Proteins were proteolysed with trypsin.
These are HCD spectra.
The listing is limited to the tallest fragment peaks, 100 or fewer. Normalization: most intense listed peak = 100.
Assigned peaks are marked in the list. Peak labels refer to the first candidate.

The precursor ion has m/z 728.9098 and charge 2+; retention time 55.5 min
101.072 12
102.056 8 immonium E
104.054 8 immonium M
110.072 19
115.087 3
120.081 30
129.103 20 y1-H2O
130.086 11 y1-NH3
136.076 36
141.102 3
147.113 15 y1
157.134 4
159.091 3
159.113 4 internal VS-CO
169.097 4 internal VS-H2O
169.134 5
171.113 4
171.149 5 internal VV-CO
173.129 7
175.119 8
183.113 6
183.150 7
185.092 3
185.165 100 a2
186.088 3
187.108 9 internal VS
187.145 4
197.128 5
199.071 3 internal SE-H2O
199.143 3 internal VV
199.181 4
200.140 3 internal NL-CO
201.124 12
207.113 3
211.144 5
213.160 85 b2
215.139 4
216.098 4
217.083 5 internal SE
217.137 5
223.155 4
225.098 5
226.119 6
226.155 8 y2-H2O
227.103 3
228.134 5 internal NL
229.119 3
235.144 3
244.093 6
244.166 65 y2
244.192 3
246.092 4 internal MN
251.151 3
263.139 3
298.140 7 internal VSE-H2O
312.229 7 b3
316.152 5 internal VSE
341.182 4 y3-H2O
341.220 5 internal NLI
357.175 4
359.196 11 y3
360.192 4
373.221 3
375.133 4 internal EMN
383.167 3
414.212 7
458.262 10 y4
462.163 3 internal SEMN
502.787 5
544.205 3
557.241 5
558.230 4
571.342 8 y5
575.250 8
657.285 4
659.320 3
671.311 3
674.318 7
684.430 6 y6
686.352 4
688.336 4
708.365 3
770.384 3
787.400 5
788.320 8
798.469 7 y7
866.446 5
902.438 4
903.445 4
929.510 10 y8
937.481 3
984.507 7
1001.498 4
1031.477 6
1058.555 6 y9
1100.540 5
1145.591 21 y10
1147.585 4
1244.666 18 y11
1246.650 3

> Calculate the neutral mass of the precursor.
First m/z − 1.00728, then × 2: 1455.805 Da.

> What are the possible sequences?
1) IVVSEMNLIVDPK, 99%

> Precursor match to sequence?
The m/z should be 728.9076 in theory, so the error is +3.0 ppm.

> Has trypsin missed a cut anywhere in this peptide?
The peptide contains none.

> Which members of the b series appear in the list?
b2 and b3.